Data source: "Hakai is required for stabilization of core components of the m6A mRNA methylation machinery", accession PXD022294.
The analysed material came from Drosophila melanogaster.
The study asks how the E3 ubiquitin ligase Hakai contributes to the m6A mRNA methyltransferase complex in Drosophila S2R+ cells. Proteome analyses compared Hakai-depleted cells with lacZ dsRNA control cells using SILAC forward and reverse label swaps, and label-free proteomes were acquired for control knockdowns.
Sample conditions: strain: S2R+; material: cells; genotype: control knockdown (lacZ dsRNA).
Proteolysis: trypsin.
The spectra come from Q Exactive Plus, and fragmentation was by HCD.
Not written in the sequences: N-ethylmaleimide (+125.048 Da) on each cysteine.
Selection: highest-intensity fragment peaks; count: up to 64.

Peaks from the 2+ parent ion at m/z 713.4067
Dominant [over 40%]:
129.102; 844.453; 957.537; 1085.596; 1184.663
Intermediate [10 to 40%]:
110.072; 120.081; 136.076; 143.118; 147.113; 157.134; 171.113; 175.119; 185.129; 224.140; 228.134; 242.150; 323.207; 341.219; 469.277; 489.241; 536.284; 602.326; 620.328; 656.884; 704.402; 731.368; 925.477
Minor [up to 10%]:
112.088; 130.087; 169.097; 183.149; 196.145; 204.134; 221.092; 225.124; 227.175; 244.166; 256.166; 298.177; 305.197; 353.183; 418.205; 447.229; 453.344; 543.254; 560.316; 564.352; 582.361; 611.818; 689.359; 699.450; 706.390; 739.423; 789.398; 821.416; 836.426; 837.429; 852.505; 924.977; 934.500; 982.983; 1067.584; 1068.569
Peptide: (ac)-AKVQLLELANER (fair)
Observed mass: 1424.799 Da
Fragment assignments: 112.088: immonium R-17 | 157.134: internal LA-28 | 175.119: y1 | 185.129: internal LA | 224.140: b2-18 | 225.124: b2-17 | 227.175: internal LL | 228.134: internal VQ | 242.150: b2 | 323.207: b3-18 | 341.219: b3 | 418.205: y3 | 469.277: b4 | 489.241: y4 | 564.352: b5-18 | 582.361: b5 | 602.326: y5 | 656.884: y11^2 | 704.402: precursor-18^2 | 731.368: y6 | 844.453: y7 | 957.537: y8 | 1067.584: y9-18 | 1068.569: y9-17 | 1085.596: y9 | 1184.663: y10